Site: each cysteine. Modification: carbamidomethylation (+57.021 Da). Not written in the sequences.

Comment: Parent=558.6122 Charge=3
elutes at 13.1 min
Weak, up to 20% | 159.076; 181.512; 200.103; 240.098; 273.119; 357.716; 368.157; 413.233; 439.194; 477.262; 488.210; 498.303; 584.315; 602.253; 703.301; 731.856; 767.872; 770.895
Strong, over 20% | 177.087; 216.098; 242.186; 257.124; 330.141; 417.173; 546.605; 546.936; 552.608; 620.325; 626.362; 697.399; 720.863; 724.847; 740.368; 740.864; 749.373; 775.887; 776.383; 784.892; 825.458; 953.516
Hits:
- IKQQQAQQTNASGGGAS (0.99)
Formula: C66H112N24O27
Calculated mass: 1672.8129 Da
Precursor error: +1.1 ppm
Bond coverage: 10 of 16
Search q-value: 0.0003
Species: Chlamydomonas reinhardtii
Order taken from the database: I1-K2, T9-A11, S12-G14
Peaks accounted for:
mz,ion
749.373,b15(2+)
784.892,b16(2+)
552.608,precursor-18(3+)
740.864,b15-17(2+)
330.141,y5-18
776.383,b16-17(2+)
620.325,b11(2+)
697.399,b6
775.887,b16-18(2+)
740.368,b15-18(2+)
825.458,b7
177.087,y2
216.098,y3-18
417.173,y6-18
626.362,b5
242.186,b2
720.863,b14(2+)
257.124,int QQ
953.516,b8
488.210,y7-18
159.076,y2-18
413.233,b7(2+)
602.253,y8-18
477.262,b8(2+)
273.119,y4-18
703.301,y9-18
200.103,int QA
498.303,b4

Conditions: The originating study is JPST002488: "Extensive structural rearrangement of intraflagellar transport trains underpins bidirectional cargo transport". Sample organism: Chlamydomonas reinhardtii. Conditions of this sample: strain: CC-4422 (dhc1b-3, mt+); genotype: dhc1b-3 temperature-sensitive dynein-2 heavy chain mutant; material: cilia; treatment: 34 °C for 10 hours, in situ DSSO cross-linking; medium: Tris-acetate-phosphate (TAP); extract: DSSO cross-linked peptides, size exclusion chromatography fraction; fraction: SEC B12. enzyme=trypsin. Instrument: Orbitrap Eclipse.